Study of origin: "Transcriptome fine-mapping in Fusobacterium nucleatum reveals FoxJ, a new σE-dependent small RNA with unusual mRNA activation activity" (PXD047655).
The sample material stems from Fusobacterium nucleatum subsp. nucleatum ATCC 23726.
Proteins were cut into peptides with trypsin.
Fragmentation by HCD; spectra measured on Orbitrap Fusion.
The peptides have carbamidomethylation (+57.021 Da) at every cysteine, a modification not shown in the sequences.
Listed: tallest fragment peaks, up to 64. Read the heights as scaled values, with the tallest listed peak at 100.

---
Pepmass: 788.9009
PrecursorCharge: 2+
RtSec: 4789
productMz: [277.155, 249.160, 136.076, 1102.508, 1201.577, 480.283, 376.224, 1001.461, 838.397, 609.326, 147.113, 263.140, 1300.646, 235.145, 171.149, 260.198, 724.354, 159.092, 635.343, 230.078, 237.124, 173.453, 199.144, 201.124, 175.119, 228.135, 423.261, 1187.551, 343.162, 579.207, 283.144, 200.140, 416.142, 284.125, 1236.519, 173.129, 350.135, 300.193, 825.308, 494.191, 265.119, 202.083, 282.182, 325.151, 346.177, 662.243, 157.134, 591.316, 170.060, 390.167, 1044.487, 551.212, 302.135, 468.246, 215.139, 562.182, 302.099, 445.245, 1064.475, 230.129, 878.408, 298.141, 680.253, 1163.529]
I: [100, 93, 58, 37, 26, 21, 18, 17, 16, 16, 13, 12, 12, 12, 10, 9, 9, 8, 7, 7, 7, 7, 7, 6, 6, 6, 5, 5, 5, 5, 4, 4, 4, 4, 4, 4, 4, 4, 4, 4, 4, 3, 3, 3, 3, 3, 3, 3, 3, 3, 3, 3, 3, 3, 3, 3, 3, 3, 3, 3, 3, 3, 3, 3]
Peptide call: IYVVTYNDEGYIK
Confidence: 99%
Lower-ranked matches: none
Theoretical neutral mass: 1575.7821 Da
Precursor error: +3.3 ppm
Backbone bonds with an ion: 11 of 12
Species: Fusobacterium nucleatum
Precursor neutral mass: 1575.787 Da
Residues whose order the peaks leave open: I1-Y2
Ions assigned: 136.076 -> imm. Y, 147.113 -> y1, 171.149 -> internal-VV-CO, 173.129 -> internal-VT-CO, 199.144 -> internal-VV, 201.124 -> internal-VT, 202.083 -> internal-ND-CO, 230.078 -> internal-ND, 235.145 -> internal-YV-CO, 237.124 -> internal-TY-CO, 249.160 -> a2, 260.198 -> y2, 263.140 -> internal-YV, 265.119 -> internal-TY, 277.155 -> b2, 282.182 -> internal-VVT-H2O, 300.193 -> internal-VVT, 302.099 -> internal-DEG, 350.135 -> internal-EGY, 376.224 -> b3, 416.142 -> internal-NDEG, 423.261 -> y3, 480.283 -> y4, 494.191 -> internal-TYND, 591.316 -> y5-H2O, 609.326 -> y5, 724.354 -> y6, 838.397 -> y7, 1001.461 -> y8, 1102.508 -> y9, 1201.577 -> y10, 1300.646 -> y11